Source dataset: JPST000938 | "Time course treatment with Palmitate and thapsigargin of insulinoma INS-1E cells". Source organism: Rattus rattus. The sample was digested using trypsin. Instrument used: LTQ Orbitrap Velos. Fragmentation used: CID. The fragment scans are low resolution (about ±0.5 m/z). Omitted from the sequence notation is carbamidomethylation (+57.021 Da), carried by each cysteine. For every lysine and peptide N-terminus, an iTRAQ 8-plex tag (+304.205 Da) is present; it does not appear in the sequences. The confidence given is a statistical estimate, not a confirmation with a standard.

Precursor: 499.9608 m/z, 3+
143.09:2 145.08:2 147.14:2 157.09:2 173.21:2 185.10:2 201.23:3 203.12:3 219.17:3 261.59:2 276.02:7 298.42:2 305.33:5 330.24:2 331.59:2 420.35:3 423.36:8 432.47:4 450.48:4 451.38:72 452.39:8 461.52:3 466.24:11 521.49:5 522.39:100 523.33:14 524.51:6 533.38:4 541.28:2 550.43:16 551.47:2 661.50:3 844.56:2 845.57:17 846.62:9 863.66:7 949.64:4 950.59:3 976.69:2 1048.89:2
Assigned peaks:
451.38,y1 +K
522.39,y2 +A
420.35,b1 +D
533.38,b2 +I
661.50,b3 +Q
863.66,b5 +DS
432.47,b5^2+
976.69,b6 +I
845.57,b5-18
423.36,b5-18^2+
452.39,y1 iso1
523.33,y2 iso1
846.62,b5-18 iso1
Best match: DIQDSIAK - almost certain
Mods: only the fixed ones
Mass error: -3.6 ppm
Matched intensity: 71%
Bond coverage: 6 of 7
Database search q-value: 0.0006
Observed mass: 1496.861 Da